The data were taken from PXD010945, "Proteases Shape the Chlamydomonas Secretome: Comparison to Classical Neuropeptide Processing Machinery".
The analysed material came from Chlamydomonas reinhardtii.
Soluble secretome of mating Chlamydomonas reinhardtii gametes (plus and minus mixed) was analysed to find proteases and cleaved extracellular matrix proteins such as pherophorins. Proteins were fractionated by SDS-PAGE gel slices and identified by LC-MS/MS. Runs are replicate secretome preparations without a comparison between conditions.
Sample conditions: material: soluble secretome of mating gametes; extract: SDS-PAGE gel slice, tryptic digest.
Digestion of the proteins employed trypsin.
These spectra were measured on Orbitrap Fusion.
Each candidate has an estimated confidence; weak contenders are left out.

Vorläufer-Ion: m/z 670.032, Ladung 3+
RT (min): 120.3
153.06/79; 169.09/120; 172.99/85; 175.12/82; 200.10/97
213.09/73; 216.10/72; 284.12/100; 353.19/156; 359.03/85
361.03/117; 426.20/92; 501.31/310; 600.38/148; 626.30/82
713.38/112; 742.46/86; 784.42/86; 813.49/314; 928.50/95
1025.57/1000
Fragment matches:
175.12 y1
501.31 y5
600.38 y6
742.46 y8
813.49 y9
928.50 y10
1025.57 y11
216.10 b2
713.38 b7
784.42 b8
200.10 int(QA)
213.09 int(PD)
284.12 int(PDA)
426.20 int(PDAAA)
Proposed sequence: SQAELLAAAQPDAAAVAAALR
Assignment confidence: 0.99
Modifications: none; Molecular formula: C86H146N26O29; Calculated monoisotopic mass: 2007.0749 Da; Bond coverage: 10 of 20; Protein: Bifunctional lysine-specific demethylase and histidyl-hydroxylase (CHLRE_07g356600v5, A0A2K3DLP9); Location: 360-380; Organism: Chlamydomonas reinhardtii